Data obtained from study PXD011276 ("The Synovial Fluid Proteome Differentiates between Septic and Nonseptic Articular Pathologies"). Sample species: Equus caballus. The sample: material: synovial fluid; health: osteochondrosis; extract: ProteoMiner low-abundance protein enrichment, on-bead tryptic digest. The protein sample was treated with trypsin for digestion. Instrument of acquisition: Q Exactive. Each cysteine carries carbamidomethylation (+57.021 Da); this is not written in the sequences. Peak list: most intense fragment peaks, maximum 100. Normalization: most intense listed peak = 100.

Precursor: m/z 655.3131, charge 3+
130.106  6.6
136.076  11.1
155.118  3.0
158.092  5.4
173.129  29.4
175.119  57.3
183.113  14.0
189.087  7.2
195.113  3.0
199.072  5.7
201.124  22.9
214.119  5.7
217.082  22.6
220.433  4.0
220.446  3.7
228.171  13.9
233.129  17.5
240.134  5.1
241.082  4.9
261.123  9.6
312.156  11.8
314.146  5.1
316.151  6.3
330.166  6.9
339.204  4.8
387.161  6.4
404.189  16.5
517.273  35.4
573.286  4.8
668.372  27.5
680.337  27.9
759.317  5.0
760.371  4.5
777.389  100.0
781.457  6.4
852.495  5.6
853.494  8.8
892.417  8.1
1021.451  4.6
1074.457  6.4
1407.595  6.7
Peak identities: 175.119 (y1), 404.189 (y3), 517.273 (y4), 680.337 (y5), 777.389 (y6), 892.417 (y7), 1021.451 (y8), 1407.595 (y11), 201.124 (b2), 330.166 (b3), 158.092 (y1-NH3), 387.161 (y3-NH3), 183.113 (b2-H2O), 312.156 (b3-H2O), 173.129 (a2), 189.087 (internal SE-CO), 199.072 (internal SE-H2O), 217.082 (internal SE), 228.171 (internal VK), 233.129 (internal PY-CO), 261.123 (internal PY), 316.151 (internal SEV), 136.076 (imm. Y)
Proposed peptide: ISEVKEEQEDPYLNDR [confident, 99%]
Modified residues: none; Elemental formula: C83H130N22O33; Monoisotopic mass: 1962.9171 Da; Precursor error: +0.2 ppm; Bond coverage: 10 of 15; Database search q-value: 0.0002; Taxon: Equus caballus; Order taken from the database: I1-S2, V4-K5, E6-Q8, N14-D15